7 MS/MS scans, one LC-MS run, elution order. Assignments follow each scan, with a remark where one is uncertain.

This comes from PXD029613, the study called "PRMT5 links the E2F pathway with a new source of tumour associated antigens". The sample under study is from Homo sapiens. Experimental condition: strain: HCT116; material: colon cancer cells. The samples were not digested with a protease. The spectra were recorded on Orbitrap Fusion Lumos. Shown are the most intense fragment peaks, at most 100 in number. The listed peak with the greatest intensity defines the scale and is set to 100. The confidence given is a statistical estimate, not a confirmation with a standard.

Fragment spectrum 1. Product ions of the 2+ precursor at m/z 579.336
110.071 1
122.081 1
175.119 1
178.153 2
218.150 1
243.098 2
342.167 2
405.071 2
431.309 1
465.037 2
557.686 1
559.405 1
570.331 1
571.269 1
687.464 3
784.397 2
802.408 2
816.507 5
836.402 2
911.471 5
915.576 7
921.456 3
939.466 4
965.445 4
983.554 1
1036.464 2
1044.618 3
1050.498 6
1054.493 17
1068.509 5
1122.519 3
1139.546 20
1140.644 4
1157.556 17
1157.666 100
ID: (+42.01)-AEVEQKKKR (90%)
Fragment assignments:
y(1): 175.119
b(2): 243.098
b(3): 342.167
y(3): 431.309
y(4): 559.405
p-H2O++: 570.331
y(5): 687.464
y(6): 816.507
y(7): 915.576
b(8): 983.554
y(8): 1044.618
p: 1157.666

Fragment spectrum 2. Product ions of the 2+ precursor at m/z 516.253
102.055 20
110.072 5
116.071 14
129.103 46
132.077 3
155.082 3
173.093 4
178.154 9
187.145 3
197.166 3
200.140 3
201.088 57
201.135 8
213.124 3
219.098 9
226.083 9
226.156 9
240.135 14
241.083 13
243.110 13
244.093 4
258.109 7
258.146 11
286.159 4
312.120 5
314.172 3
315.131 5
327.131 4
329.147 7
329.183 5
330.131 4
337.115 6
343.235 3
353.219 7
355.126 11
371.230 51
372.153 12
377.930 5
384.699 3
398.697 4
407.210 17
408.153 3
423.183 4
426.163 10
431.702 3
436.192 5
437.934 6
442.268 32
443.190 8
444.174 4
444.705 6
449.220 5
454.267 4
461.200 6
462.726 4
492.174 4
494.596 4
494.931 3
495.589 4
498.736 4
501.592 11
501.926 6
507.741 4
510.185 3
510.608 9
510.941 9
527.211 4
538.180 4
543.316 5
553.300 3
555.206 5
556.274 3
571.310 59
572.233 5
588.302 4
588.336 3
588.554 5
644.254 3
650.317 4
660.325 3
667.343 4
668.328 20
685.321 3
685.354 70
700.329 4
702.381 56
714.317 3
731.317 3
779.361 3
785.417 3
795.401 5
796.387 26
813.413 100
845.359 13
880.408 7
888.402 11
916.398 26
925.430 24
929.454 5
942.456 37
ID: KEIAENQEA (99%)
Fragment assignments:
imm E: 102.055
y(2)-H2O: 201.088
b(4)-NH3++: 213.124
y(2): 219.098
int(EN-H2O): 226.083
b(2)-H2O: 240.135
int(NQ): 243.110
int(EN): 244.093
int(QE): 258.109
b(2): 258.146
b(5)++: 286.159
int(EIA): 314.172
int(AEN): 315.131
y(3)-H2O: 329.147
y(3)-NH3: 330.131
a(3): 343.235
b(3)-H2O: 353.219
b(3): 371.230
int(ENQ): 372.153
b(7)-NH3++: 398.697
b(7)++: 407.210
b(4): 442.268
y(4)-H2O: 443.190
y(4)-NH3: 444.174
y(4): 461.200
b(8)-H2O++: 462.726
p-NH3++: 507.741
a(5): 543.316
b(5)-H2O: 553.300
b(5): 571.310
y(5)-H2O: 572.233
y(6)-NH3: 644.254
b(6)-H2O: 667.343
b(6)-NH3: 668.328
b(6): 685.354
a(7): 785.417
b(7)-H2O: 795.401
b(7)-NH3: 796.387
b(7): 813.413
b(8)-NH3: 925.430
b(8): 942.456

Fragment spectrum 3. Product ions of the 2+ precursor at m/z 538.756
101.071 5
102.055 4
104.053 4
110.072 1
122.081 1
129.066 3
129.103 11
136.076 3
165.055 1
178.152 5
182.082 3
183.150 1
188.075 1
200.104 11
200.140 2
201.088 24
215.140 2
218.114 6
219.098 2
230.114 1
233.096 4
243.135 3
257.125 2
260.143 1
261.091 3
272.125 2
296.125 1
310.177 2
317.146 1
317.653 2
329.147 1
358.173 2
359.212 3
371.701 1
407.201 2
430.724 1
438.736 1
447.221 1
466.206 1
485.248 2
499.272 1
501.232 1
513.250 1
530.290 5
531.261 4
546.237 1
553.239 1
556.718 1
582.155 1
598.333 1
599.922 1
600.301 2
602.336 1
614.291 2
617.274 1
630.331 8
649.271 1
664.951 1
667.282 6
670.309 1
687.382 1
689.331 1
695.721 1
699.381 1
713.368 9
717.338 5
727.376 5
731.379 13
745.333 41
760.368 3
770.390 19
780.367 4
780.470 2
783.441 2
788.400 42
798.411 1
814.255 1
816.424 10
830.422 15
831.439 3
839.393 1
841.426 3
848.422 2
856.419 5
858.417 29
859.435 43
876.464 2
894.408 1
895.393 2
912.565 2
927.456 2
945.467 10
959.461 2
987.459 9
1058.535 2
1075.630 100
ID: MEERAQLEA (99%)
Fragment assignments:
imm Q: 101.071
imm E: 102.055
imm M: 104.053
y(2)-H2O: 201.088
y(2): 219.098
a(2): 233.096
b(2): 261.091
int(ERAQ): 485.248
b(4): 546.237
b(5): 617.274
y(6): 687.382
a(6): 717.338
b(6): 745.333
y(7)-H2O: 798.411
y(7): 816.424
a(7): 830.422
b(7): 858.417
y(8)-H2O: 927.456
y(8): 945.467
a(8): 959.461
b(8): 987.459

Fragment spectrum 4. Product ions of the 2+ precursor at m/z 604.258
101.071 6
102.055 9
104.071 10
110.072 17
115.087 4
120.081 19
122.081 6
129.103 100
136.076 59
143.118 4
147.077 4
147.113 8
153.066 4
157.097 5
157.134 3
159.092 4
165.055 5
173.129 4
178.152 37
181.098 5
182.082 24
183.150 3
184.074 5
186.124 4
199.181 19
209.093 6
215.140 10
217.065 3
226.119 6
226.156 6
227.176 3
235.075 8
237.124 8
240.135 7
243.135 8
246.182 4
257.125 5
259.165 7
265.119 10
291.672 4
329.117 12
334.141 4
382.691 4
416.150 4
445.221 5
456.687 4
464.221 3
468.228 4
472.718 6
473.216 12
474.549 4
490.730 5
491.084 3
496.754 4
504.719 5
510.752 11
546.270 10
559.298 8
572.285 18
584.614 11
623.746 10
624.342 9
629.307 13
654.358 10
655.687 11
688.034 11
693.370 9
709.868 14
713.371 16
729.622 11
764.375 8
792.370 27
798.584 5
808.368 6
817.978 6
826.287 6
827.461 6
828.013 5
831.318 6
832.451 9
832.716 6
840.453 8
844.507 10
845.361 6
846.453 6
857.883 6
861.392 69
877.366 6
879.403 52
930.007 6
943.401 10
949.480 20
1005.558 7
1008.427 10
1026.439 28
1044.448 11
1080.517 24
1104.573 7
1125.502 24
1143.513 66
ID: YTAHVGYSM(+15.99)Y (99%)
Fragment assignments:
imm H: 110.072
imm Y: 136.076
y(1): 182.082
a(2): 237.124
b(2): 265.119
y(2): 329.117
y(3): 416.150
a(4): 445.221
b(4): 473.216
b(9)-H2O++: 504.719
b(5): 572.285
b(6): 629.307
a(7): 764.375
b(7): 792.370
y(7)-CH4SO: 808.368
b(8)-H2O: 861.392
b(8): 879.403
y(8): 943.401
b(9)-H2O: 1008.427
b(9): 1026.439
y(9): 1044.448

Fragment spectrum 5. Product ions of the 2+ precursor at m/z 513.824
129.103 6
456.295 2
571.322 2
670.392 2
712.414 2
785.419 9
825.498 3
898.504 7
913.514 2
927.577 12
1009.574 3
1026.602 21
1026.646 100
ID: ALLGRLREV (60%); KAQRSVIKP (10%); none of these (30%)
The fragments do not clearly separate these candidates.
Fragment assignments under the best match:
y(6)-NH3: 712.414
y(7)-NH3: 825.498
p: 1026.646

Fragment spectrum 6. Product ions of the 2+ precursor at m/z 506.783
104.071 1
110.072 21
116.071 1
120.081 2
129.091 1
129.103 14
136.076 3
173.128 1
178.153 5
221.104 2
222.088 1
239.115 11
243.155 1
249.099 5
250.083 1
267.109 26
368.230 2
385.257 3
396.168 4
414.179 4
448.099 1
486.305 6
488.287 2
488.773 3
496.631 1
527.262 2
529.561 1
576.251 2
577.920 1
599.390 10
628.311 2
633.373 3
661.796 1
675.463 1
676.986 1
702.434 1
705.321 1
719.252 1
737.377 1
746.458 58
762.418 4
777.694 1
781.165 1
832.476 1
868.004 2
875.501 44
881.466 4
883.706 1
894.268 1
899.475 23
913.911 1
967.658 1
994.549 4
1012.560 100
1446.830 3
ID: HEFLTPRL (99%)
Fragment assignments:
imm H: 110.072
imm F: 120.081
a(2): 239.115
b(2)-H2O: 249.099
b(2): 267.109
y(3)-NH3: 368.230
y(3): 385.257
b(3)-H2O: 396.168
b(3): 414.179
y(4): 486.305
b(4): 527.262
y(5): 599.390
b(5): 628.311
y(6): 746.458
y(7): 875.501
b(7): 881.466
p: 1012.560

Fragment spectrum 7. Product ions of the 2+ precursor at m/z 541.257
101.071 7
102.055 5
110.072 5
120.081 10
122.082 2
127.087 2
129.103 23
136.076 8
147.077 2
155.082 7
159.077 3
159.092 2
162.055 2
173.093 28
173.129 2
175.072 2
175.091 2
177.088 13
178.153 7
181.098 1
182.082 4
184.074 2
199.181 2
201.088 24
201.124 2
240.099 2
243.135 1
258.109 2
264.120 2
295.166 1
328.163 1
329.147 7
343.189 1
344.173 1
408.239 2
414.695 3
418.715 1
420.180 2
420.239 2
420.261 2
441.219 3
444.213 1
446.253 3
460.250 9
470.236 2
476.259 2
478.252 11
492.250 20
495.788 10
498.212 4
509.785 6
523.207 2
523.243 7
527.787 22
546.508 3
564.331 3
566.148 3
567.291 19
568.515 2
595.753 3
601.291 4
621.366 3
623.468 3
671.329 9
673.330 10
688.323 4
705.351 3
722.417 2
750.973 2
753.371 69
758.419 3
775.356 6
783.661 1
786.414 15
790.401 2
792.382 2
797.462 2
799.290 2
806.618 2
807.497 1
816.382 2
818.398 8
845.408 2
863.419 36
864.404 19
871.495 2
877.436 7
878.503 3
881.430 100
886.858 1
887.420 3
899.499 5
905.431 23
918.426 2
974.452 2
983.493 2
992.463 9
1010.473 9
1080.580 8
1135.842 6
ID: AEQWRFSSA (99%)
Fragment assignments:
imm Q: 101.071
imm E: 102.055
imm F: 120.081
int(SS-CO): 147.077
y(2)-H2O: 159.077
imm W: 159.092
a(2): 173.093
int(SS): 175.072
y(2): 177.088
b(2): 201.088
int(EQ-H2O): 240.099
int(EQ): 258.109
y(3): 264.120
b(3): 329.147
int(WR): 343.189
y(7)++: 441.219
b(7)-H2O++: 444.213
y(5): 567.291
b(5): 671.329
y(6): 753.371
a(6): 790.401
b(6): 818.398
y(7)-H2O: 863.419
y(7)-NH3: 864.404
a(7): 877.436
y(7): 881.430
b(7)-H2O: 887.420
b(7): 905.431
b(8)-H2O: 974.452
b(8): 992.463
y(8): 1010.473